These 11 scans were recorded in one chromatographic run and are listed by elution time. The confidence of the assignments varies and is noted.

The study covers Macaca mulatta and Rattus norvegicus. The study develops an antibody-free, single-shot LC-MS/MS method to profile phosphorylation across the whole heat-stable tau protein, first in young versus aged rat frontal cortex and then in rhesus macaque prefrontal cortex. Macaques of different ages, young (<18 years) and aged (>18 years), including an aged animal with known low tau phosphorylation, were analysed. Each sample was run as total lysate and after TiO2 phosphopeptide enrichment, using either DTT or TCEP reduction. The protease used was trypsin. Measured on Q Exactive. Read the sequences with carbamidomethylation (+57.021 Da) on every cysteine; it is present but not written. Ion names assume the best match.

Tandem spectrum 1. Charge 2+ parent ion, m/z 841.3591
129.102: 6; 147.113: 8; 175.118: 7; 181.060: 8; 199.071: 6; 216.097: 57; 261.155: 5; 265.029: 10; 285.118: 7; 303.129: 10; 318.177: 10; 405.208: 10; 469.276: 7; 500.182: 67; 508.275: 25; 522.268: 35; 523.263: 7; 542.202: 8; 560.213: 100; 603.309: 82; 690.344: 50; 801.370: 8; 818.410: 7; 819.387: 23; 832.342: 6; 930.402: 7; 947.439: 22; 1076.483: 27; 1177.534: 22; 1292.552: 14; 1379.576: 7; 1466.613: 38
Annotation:
  147.11 y1 +K
  261.16 y3 +GG
  318.18 y4 +G
  405.21 y5 +S
  603.31 y7 +PT
  690.34 y8 +S
  819.39 y9 +Q(+0.98)
  947.44 y10 +Q
  1076.48 y11 +E
  1177.53 y12 +T
  1292.55 y13 +D
  1379.58 y14 +S
  1466.61 y15 +S
  216.10 b2 +SQ
  303.13 b3 +S
  129.10 y1-H2O
  801.37 y9-H2O
  199.07 b2-NH3
  285.12 b3-H2O
Assignment: SQSSDTEQQ(+0.98)SPTSGGGK
How sure: fairly high
Alternatives: -
Calculated monoisotopic mass: 1680.7075 Da
Neutral mass: 1680.704 Da

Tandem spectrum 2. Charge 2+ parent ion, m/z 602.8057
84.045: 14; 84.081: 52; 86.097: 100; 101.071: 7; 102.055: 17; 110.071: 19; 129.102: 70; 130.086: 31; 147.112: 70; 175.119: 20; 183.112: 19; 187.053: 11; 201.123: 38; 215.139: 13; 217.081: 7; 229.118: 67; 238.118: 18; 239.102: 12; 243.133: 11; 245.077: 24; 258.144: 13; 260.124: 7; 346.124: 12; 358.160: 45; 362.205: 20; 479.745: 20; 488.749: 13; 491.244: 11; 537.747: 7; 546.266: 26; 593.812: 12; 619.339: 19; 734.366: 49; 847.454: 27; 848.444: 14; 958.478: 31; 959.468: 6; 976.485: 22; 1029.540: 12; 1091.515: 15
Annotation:
  147.11 y1 +K
  362.21 y3 +SQ
  491.24 y4 +E
  619.34 y5 +K
  734.37 y6 +D
  847.45 y7 +I
  976.49 y8 +E
  488.75 y8++
  1091.52 y9 +N(+0.98)
  546.27 y9++
  229.12 b2 +LN(+0.98)
  358.16 b3 +E
  129.10 y1-H2O
  130.09 y1-NH3
  258.14 y2-NH3
  958.48 y8-H2O
  959.47 y8-NH3
  479.75 y8-H2O++
  537.75 y9-NH3++
  201.12 a2
  215.14 int. EI-CO
  217.08 int. ES
  243.13 int. EI
  245.08 int. N(+0.98)E
  84.05 imm. E-H2O
  84.08 imm. K-NH3
  86.10 imm. L/I
  101.07 imm. Q
  102.06 imm. E
Assignment: LN(+0.98)EIDKESQK
How sure: high
Alternatives: -
Calculated monoisotopic mass: 1203.5983 Da
Neutral mass: 1203.597 Da

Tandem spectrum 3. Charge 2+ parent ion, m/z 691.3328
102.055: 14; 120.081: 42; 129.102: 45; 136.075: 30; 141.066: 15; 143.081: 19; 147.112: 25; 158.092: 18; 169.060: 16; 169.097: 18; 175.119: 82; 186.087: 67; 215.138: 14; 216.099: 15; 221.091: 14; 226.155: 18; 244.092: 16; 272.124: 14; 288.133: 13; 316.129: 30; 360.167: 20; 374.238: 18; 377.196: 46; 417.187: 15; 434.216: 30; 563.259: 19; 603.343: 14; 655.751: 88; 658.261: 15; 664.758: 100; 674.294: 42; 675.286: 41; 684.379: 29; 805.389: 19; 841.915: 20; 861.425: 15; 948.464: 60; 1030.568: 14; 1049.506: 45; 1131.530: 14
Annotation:
  147.11 y1 +K
  374.24 y4 +GAV
  603.34 y6 +TQ
  861.43 y8 +Q(+0.98)E
  948.46 y9 +S
  1049.51 y10 +T
  186.09 b2 +AN
  129.10 y1-H2O
  169.06 b2-NH3
  316.13 b3-NH3
  158.09 a2
  102.06 imm. E
  120.08 imm. F
Assignment: ANFTSQ(+0.98)ETQGAVK
How sure: fairly high
Alternatives: -
Calculated monoisotopic mass: 1380.6521 Da
Neutral mass: 1380.651 Da

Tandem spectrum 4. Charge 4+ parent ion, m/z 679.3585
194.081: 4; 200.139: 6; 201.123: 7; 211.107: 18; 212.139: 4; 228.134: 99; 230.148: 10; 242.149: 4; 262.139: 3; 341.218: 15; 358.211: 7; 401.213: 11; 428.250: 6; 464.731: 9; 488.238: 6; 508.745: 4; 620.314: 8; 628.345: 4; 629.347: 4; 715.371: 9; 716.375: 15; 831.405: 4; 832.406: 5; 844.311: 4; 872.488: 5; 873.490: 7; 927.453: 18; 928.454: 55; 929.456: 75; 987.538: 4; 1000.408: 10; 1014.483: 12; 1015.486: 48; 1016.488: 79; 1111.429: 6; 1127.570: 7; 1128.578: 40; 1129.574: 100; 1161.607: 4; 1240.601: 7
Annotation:
  928.45 y8
  464.73 y8++
  716.38 y12++
  228.13 b2 +LN
  929.46 b8
  715.37 b12++
  230.15 y2-H3PO4
  211.11 b2-NH3
  200.14 a2
Assignment: LNEIDKESQKPFEVKGPLPVHT(+79.97)K via the M+1 peak
How sure: medium
Alternatives: -
Neutral mass: 2713.405 Da (M+1 peak)

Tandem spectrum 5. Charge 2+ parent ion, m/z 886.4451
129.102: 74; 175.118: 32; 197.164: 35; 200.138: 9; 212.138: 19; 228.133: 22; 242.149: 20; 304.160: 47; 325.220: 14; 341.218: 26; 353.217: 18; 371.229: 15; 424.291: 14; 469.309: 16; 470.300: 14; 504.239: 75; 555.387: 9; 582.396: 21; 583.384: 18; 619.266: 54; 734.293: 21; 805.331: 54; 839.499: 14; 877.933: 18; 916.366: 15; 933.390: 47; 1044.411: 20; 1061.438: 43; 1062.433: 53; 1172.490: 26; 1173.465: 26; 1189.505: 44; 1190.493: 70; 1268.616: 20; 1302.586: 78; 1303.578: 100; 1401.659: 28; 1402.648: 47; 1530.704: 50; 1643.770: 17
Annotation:
  175.12 y1 +R
  304.16 y2 +E
  504.24 y4 +AE
  619.27 y5 +D
  734.29 y6 +D
  805.33 y7 +A
  933.39 y8 +Q
  1061.44 y9 +Q
  1189.51 y10 +Q
  1302.59 y11 +L
  1401.66 y12 +V
  1530.70 y13 +Q(+0.98)
  1643.77 y14 +I
  371.23 b3 +KIQ(+0.98)
  470.30 b4 +V
  583.38 b5 +L
  839.50 b7 +QQ
  916.37 y8-NH3
  1044.41 y9-NH3
  1172.49 y10-NH3
  353.22 b3-H2O
  555.39 a5
  877.93 parent-NH3++
  242.15 int. LQ
  341.22 int. VLQ
  1062.43 y9 M+1
  1303.58 y11 M+1
Assignment: KIQ(+0.98)VLQQQADDAEER
How sure: medium
Alternatives: KIQVLQQ(+0.98)QADDAEER [very low]; KIQVLQ(+0.98)QQADDAEER [very low]
Neutral mass: 1770.876 Da

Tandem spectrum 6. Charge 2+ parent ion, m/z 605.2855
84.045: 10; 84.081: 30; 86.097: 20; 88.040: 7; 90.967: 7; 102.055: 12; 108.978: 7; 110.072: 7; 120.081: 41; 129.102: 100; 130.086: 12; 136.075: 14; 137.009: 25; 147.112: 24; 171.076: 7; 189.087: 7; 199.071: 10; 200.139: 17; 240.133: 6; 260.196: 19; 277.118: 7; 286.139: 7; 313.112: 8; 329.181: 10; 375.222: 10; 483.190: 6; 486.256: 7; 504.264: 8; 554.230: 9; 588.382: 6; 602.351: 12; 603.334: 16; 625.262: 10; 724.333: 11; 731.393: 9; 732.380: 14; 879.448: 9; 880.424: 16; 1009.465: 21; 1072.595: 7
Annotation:
  147.11 y1 +K
  260.20 y2 +I
  375.22 y3 +D
  504.26 y4 +Q(+0.98)
  603.33 y5 +V
  732.38 y6 +E
  879.45 y7 +F
  129.10 y1-H2O
  130.09 y1-NH3
  486.26 y4-H2O
  199.07 b2-H2O
  313.11 b3-H2O
  102.06 a1
  189.09 a2
  84.05 imm. E-H2O
  84.08 imm. K-NH3
  86.10 imm. L/I
  88.04 imm. D
  120.08 imm. F
Assignment: ESNFEVQ(+0.98)DIK
How sure: high
Alternatives: -
Calculated monoisotopic mass: 1208.5561 Da
Neutral mass: 1208.556 Da

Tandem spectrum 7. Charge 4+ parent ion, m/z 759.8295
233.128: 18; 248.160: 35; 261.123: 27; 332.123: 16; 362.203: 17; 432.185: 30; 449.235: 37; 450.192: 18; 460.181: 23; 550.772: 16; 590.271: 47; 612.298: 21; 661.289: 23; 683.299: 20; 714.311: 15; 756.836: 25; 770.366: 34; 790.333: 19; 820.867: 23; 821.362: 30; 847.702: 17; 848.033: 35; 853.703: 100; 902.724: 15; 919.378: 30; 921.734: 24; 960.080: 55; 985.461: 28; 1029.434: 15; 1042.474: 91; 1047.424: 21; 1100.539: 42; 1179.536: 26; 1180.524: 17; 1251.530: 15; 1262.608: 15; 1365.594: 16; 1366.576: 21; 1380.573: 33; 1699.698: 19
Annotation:
  248.16 y2 +TK
  362.20 y3 +N
  449.24 y4 +S
  612.30 y5 +Y
  770.37 y7 +GT
  985.46 y9 +SQ
  1042.47 y10 +G
  1179.54 y11 +H
  590.27 y11++
  1365.59 y13 +GE
  683.30 y13++
  756.84 y14++ +F
  820.87 y16++ +GA
  821.36 y22+++
  853.70 y23+++ +P
  902.72 y24+++ +F
  921.73 y25+++ +G
  960.08 y26+++ +N(+0.98)
  460.18 b5-H2O
  233.13 int. PY-CO
  261.12 int. PY
  661.29 int. PYRED
  790.33 int. PYREDE
Assignment: SAN(+0.98)GFPYREDEEGAFGEHGSQGTYSNTK
How sure: medium
Alternatives: SANGFPYREDEEGAFGEHGSQGTYSNTK via the M+1 peak [very low]
Neutral mass: 3035.289 Da

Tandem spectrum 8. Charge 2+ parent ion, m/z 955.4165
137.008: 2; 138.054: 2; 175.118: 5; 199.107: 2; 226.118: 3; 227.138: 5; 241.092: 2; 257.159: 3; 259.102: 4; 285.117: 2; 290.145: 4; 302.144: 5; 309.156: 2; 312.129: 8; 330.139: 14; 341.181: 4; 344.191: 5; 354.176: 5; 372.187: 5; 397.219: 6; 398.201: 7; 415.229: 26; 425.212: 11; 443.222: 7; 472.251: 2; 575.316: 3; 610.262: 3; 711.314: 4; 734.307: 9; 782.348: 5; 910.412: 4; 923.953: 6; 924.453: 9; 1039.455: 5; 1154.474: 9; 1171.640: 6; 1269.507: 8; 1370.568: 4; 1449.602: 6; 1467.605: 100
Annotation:
  175.12 y1 +R
  1370.57 y11
  1467.61 y12 +P
  734.31 y12++
  372.19 b4
  443.22 b5 +A
  1449.60 y12-H2O
  354.18 b4-H2O
  425.21 b5-H2O
  344.19 a4
  415.23 a5
Assignment: GGEKAPLS(+79.97)GSLKS(+79.97)PVS(+79.97)R
How sure: very low
Alternatives: GGEKAPLSGS(+79.97)LKS(+79.97)PVS(+79.97)R [very low]; GGEKAPLS(+79.97)GS(+79.97)LKS(+79.97)PVSR [very low]
Neutral mass: 1908.818 Da

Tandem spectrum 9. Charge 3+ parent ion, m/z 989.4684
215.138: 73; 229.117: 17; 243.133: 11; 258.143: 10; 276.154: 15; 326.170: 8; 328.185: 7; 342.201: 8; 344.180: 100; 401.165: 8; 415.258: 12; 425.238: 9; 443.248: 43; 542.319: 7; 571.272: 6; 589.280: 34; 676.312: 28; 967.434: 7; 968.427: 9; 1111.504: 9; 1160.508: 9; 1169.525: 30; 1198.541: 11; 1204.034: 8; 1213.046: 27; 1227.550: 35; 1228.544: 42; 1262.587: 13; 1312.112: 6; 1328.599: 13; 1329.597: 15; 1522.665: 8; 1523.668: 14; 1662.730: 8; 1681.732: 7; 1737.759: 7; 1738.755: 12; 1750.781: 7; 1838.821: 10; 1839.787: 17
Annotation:
  276.15 y2 +EK
  589.28 y5 +PTD
  676.31 y6 +S
  968.43 y8 +YQ(+0.98)
  1228.54 y10 +PY
  1329.60 y11 +T
  1523.67 y13 +GH
  1681.73 y15 +SA
  1738.76 y16 +G
  1839.79 y17 +T
  1169.53 y22++
  1213.05 y23++ +S
  1262.59 y24++ +V
  1312.11 y25++ +V
  215.14 b2 +TL
  344.18 b3 +E
  443.25 b4 +V
  542.32 b5 +V
  258.14 y2-H2O
  571.27 y5-H2O
  1160.51 y22-H2O++
  1204.03 y23-H2O++
  326.17 b3-H2O
  425.24 b4-H2O
  229.12 int. EV
  243.13 int. LE
  328.19 int. EVV
  342.20 int. LEV
  401.17 int. SPTD
Assignment: TLEVVSPSQSVTGSAGHTPYYQ(+0.98)SPTDEK
How sure: low
Alternatives: TLEVVSPSQ(+0.98)SVTGSAGHTPYYQSPTDEK [very low]
Neutral mass: 2965.383 Da

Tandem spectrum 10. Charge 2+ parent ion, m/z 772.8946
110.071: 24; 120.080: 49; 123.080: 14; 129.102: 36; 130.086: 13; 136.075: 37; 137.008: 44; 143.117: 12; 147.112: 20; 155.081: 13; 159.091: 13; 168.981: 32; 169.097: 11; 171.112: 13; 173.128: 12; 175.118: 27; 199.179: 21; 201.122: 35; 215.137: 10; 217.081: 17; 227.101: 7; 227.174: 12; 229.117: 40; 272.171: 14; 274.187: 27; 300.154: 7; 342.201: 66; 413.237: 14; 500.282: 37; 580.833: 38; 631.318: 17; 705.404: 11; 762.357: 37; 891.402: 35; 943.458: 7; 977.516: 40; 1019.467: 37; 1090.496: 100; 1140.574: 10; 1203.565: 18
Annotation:
  175.12 y1 +R
  274.19 y2 +V
  500.28 y4 +PE
  631.32 y5 +M
  762.36 y6 +M
  891.40 y7 +Q(+0.98)
  1019.47 y8 +Q
  1090.50 y9 +A
  229.12 b2 +LD
  342.20 b3 +L
  201.12 a2
  199.18 int. LI-CO
  227.10 int. PE
  227.17 int. LI
  413.24 int. DLIA
Assignment: LDLIAQQ(+0.98)MMPEVR
How sure: high
Alternatives: -
Calculated monoisotopic mass: 1543.7738 Da
Neutral mass: 1543.775 Da

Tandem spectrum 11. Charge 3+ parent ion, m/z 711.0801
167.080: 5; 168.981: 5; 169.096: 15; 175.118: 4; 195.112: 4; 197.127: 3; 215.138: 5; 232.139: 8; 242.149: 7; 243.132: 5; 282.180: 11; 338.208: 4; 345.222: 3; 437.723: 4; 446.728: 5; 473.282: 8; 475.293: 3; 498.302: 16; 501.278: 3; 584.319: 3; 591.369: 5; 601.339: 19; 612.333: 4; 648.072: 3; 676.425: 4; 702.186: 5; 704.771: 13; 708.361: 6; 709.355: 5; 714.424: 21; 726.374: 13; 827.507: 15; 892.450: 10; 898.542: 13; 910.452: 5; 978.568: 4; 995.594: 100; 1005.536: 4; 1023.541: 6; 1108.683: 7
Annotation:
  175.12 y1 +R
  232.14 y2 +G
  345.22 y3 +I
  473.28 y4 +Q
  601.34 y5 +Q
  714.42 y6 +L
  827.51 y7 +L
  898.54 y8 +A
  995.59 y9 +P
  498.30 y9++
  1108.68 y10 +L
  243.13 b2 +Q(+0.98)I
  612.33 b5 +IQQ
  726.37 b6 +N
  910.45 b8 +PS
  1023.54 b9 +L
  978.57 y9-NH3
  338.21 b3-H2O
  708.36 b6-H2O
  709.36 b6-NH3
  892.45 b8-H2O
  1005.54 b9-H2O
  215.14 a2
  169.10 int. PA
  242.15 int. IQ
  282.18 int. LPA
Assignment: Q(+0.98)IIQQNPSLLPALLQQIGR
How sure: low
Alternatives: QIIQ(+0.98)QNPSLLPALLQQIGR [very low]; QIIQQ(+0.98)NPSLLPALLQQIGR [very low]
Neutral mass: 2130.218 Da